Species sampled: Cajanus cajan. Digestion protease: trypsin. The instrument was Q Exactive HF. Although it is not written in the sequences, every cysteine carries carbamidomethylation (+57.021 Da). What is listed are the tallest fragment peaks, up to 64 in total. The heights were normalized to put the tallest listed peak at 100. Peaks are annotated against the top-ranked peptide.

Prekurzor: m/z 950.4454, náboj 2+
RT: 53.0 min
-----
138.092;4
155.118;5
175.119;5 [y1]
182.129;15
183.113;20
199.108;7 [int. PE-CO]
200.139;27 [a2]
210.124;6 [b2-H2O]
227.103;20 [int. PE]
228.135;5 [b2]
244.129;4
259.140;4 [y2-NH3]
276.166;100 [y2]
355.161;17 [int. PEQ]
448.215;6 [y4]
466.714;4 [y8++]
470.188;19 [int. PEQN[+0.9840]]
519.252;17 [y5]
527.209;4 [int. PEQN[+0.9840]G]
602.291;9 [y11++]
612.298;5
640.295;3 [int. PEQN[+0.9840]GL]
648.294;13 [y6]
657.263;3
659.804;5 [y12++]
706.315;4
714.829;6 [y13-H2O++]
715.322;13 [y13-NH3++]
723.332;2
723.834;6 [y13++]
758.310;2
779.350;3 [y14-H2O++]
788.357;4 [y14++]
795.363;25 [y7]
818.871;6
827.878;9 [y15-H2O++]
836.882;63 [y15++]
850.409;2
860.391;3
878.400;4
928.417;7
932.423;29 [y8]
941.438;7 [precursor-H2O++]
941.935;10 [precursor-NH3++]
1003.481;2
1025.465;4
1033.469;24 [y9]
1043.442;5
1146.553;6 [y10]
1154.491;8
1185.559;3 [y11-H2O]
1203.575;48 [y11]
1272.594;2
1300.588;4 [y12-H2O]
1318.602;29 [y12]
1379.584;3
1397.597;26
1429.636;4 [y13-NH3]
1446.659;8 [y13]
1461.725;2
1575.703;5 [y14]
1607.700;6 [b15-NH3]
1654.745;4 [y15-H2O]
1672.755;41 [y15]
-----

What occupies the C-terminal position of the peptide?
Residue: arginine (R).

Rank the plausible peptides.
QVPEQN[+0.9840]GLTHFEAGDTR (99%)

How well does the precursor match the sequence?
Theoretical m/z 950.4452; mass error +0.2 ppm.